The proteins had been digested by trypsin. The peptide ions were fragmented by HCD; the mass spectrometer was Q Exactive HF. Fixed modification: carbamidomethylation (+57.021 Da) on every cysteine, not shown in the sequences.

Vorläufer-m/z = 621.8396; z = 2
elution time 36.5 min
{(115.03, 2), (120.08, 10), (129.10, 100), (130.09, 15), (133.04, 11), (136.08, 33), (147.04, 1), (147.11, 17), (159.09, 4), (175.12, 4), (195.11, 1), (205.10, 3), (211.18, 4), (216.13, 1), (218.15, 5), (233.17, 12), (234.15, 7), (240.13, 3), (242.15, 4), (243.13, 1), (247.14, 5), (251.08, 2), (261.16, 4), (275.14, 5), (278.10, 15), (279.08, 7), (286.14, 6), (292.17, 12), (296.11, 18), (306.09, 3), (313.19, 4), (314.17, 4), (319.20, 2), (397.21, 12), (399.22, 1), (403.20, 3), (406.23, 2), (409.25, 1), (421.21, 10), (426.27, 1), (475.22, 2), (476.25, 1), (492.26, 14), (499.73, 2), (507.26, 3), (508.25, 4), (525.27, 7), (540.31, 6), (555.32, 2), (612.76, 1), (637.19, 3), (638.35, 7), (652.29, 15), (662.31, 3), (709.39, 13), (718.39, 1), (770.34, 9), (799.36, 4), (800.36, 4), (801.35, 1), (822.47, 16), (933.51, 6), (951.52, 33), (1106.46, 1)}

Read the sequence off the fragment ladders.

The precursor's neutral mass is 1241.665 Da, given m/z 621.8396 and charge 2+.

y ions read from the C-terminal end; the starting point is water plus a proton (19.018):
y1 147.11: +128.09 = K
y2 234.15: +87.04 = S
y3 397.21: +163.06 = Y
y4 525.27: +128.06 = Q
y5 638.35: +113.08 = L/I
y6 709.39: +71.04 = A
y7 822.47: +113.08 = L/I
y8 951.52: +129.05 = E
Subtract the last y ion from the whole peptide (MH+): 291.15 = tentatively K + Y, order unknown

b ladder, starting at 1.007 for a proton, read from the N-terminus:
b2 292.17: +291.16 = tentatively K + Y, order unknown
b3 421.21: +129.04 = E

Sequence with mass gaps: [gap 291.16]ELALQYSK. Mass does not tell L from I, so L stands for either.

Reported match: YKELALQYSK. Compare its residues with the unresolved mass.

YK accounts for the 291.16 gap (calc. 291.158).
The whole peptide comes to 1241.666 Da, against 1241.665 measured.

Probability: 0.99
Assigned peaks: 129.10 [y1-H2O], 130.09 [y1-NH3], 136.08 [imm. Y], 147.11 [y1], 216.13 [y2-H2O], 234.15 [y2], 242.15 [internal LQ], 243.13 [internal EL], 275.14 [b2-NH3], 292.17 [b2], 313.19 [internal ALQ], 314.17 [internal ELA], 397.21 [y3], 403.20 [b3-H2O], 421.21 [b3], 426.27 [internal LALQ], 507.26 [y4-H2O], 508.25 [y4-NH3], 525.27 [y4], 540.31 [y9^2], 638.35 [y5], 709.39 [y6], 822.47 [y7], 933.51 [y8-H2O], 951.52 [y8]